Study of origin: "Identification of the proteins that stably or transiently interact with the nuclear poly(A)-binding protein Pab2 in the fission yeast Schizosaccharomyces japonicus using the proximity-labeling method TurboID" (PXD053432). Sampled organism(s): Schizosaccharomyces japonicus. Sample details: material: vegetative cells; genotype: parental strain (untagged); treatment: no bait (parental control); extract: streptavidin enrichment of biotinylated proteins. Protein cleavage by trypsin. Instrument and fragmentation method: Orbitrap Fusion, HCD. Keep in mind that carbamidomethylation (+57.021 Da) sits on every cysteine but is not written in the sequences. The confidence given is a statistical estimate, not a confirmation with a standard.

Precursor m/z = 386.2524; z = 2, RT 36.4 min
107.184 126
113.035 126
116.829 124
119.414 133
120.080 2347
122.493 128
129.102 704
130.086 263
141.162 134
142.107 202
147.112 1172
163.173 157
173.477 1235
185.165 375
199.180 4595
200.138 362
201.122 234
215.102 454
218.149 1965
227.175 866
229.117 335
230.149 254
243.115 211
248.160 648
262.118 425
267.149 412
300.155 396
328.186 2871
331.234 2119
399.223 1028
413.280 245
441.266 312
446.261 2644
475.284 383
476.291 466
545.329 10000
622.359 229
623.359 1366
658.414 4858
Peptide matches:
#1 LLVDLAK	0.99
Modified residues: none
Chemical formula: C36H66N8O10
Calculated monoisotopic mass: 770.4902 Da
Mass error: +0.1 ppm
Backbone bonds with an ion: 6 of 6
Species: Schizosaccharomyces japonicus
Observed mass: 770.490 Da
Assignments: y1+ (147.112) | y2+ (218.149) | y3+ (331.234) | y4+ (446.261) | y5+ (545.329) | y6+ (658.414) | b2+ (227.175) | b4+ (441.266) | y1-H2O+ (129.102) | y1-NH3+ (130.086) | y2-H2O+ (200.138) | y2-NH3+ (201.122) | a2+ (199.180) | VD internal (215.102) | DL internal (229.117) | DLA internal (300.155) | LVD internal (328.186) | VDLA internal (399.223)